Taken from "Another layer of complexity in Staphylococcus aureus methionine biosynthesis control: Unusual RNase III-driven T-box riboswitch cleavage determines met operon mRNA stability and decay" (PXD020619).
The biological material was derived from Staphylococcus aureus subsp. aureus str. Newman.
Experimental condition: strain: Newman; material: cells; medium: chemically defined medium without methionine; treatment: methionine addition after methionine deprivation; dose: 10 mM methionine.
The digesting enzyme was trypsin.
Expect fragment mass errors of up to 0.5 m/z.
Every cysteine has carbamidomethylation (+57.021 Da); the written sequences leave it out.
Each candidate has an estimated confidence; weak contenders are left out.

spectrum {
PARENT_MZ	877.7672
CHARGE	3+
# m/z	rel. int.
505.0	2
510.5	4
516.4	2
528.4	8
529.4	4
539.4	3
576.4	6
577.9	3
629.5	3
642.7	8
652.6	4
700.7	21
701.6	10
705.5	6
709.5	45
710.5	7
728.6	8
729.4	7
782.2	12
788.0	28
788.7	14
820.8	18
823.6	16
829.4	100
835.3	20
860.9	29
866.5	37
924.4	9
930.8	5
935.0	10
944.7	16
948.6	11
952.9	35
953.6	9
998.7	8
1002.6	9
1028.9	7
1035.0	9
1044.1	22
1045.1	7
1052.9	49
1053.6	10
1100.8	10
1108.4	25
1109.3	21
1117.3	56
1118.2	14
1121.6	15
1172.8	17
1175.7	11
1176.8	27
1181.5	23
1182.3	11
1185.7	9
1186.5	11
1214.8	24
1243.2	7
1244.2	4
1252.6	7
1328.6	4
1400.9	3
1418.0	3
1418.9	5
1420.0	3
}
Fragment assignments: {"576.4": "y5", "705.5": "y6 +E", "948.6": "y8 +EN", "1175.7": "y10 +NL", "652.6": "y11^2 +K", "709.5": "y12^2 +N", "866.5": "y15^2 +VTD", "924.4": "y16^2 +N", "952.9": "y17^2 +G", "1052.9": "y19^2 +TV", "1117.3": "y20^2 +E", "1181.5": "y21^2 +K", "788.0": "y21^3", "528.4": "b5", "998.7": "b10", "1328.6": "b13 +TDN", "1121.6": "b21^2", "1185.7": "b22^2 +E", "1243.2": "b23^2 +D", "829.4": "b23^3", "1176.8": "b22-H2O^2", "728.6": "b7 or b14^2", "529.4": "b5 iso1"}
Candidate sequences:
  GNVKETVGNVTDNKNLENEGKEDK - 99%
Formula: C107H179N33O44
Theoretical neutral mass: 2630.2784 Da
Explained intensity: 54%
Bonds covered: 16 of 23
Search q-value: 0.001
From protein: UPF0337 protein SAV0840 (SAV0840, Q99VG5)
Position in protein: 12-35
Protein's organism: Staphylococcus aureus
Measured neutral mass: 2630.280 Da
Order taken from the database: G1-V3, T6-V7, T11-D12, N15-L16, E17-N18, G20-K21